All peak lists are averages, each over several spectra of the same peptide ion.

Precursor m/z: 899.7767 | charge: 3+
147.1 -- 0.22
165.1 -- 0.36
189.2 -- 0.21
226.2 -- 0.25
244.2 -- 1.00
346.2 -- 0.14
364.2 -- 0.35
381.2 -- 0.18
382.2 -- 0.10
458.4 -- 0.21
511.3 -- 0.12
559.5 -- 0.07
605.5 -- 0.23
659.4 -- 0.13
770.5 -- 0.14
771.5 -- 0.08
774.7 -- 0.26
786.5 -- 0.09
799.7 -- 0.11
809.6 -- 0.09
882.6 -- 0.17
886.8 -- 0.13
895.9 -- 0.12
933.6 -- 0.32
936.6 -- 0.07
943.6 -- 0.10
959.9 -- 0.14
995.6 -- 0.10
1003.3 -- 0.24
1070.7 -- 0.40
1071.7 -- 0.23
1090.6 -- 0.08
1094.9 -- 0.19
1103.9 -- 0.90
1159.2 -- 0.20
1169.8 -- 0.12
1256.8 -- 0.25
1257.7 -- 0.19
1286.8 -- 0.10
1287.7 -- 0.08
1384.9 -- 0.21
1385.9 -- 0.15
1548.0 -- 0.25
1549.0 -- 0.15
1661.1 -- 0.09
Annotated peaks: 147.1 -> y1 | 189.2 -> a2 | 226.2 -> y2-H2O | 244.2 -> y2 | 346.2 -> b3-H2O | 364.2 -> b3 | 458.4 -> y4 | 605.5 -> y5 | 774.7 -> y13 2+ | 933.6 -> y8 | 959.9 -> y16 2+ | 1003.3 -> y17 2+ | 1070.7 -> y9 | 1071.7 -> y9 M+1 | 1103.9 -> y20 2+ | 1169.8 -> y10 | 1256.8 -> y11 | 1257.7 -> y11 M+1 | 1384.9 -> y12 | 1385.9 -> y12 M+1 | 1548.0 -> y13 | 1549.0 -> y13 M+1 | 1661.1 -> y14
Suggested sequence: TDFQGGSSEQLYQSVHSQIFTLPK (0.99)
Modified residues: none
Monoisotopic mass: 2696.3082 Da
Explained intensity: 70%

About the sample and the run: The sample was prepared from Zea mays. The technique used to fragment the peptides was HCD. Fragments were measured at unit resolution, so match them within 0.5 m/z.